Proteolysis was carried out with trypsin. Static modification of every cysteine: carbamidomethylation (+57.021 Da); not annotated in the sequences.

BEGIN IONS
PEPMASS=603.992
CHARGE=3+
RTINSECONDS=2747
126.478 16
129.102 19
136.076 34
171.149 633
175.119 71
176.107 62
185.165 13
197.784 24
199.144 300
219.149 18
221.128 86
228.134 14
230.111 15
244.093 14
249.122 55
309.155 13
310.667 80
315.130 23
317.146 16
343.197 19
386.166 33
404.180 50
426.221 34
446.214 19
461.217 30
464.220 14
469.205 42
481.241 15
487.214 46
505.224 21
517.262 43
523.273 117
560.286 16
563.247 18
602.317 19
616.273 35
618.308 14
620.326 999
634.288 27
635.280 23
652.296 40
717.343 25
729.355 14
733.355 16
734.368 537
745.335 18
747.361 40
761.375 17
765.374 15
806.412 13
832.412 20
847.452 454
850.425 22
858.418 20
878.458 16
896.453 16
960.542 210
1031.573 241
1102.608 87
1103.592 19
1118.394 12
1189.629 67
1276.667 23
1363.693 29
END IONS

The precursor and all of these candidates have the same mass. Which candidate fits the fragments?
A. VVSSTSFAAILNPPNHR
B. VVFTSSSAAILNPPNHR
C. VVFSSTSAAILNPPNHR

Best fit: B
Matched b and y ion counts: 13 for A, 16 for B and 14 for C.

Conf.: very strong, 99%
Ion assignments: a2 (171.15), y1 (175.12), b2 (199.14), internal FT-CO (221.13), internal LN (228.13), internal SAA (230.11), internal FT (249.12), internal NPP (309.16), y5^2 (310.67), internal SSAA (317.15), internal SAAI (343.20), y3 (426.22), internal PPNH (446.21), y4 (523.27), y5 (620.33), y6-NH3 (717.34), y6 (734.37), b8-H2O (761.38), y15^2 (806.41), b9-H2O (832.41), y7 (847.45), b9 (850.43), y8 (960.54), y9 (1031.57), y10 (1102.61), y11 (1189.63), y12 (1276.67), y13 (1363.69)